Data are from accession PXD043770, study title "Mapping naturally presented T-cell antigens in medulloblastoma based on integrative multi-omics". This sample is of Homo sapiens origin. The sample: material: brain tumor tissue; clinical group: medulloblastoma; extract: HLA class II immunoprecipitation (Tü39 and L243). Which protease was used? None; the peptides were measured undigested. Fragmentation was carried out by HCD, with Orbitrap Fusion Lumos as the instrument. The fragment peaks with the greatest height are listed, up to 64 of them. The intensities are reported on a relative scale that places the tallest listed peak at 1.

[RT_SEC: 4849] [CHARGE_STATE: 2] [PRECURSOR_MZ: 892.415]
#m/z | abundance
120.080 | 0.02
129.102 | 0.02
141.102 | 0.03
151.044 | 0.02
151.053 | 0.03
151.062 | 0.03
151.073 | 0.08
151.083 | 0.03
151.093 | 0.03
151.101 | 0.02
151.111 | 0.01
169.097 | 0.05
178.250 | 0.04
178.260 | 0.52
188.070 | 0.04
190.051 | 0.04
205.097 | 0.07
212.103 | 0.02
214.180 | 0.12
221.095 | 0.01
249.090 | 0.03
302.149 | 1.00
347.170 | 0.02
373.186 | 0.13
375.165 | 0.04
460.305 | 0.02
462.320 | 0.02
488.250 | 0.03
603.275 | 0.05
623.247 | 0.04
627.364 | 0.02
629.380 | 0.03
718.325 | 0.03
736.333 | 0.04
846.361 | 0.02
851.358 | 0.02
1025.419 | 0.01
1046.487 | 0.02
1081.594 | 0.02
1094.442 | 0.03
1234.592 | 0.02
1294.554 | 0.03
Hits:
- M[+15.9949]TPNYIDSSSLSVAPW: 99%
Theoretical neutral mass: 1782.8135 Da
Explained intensity: 58%
Neutral mass: 1782.815 Da
Order not fixed by the main ion series: M1-T2, P3-Y5, S10-V13
Annotation: 141.10 internal-AP-CO | 169.10 internal-AP | 205.10 y1 | 212.10 internal-PN | 221.10 a2 | 249.09 b2 | 302.15 y2 | 373.19 y3 | 375.17 internal-PNY | 488.25 internal-PNYI | 603.28 internal-PNYID | 623.25 b5 | 718.33 b6-H2O | 736.33 b6 | 851.36 b7 | 1025.42 b9 | 1094.44 b10-H2O | 1294.55 b12-H2O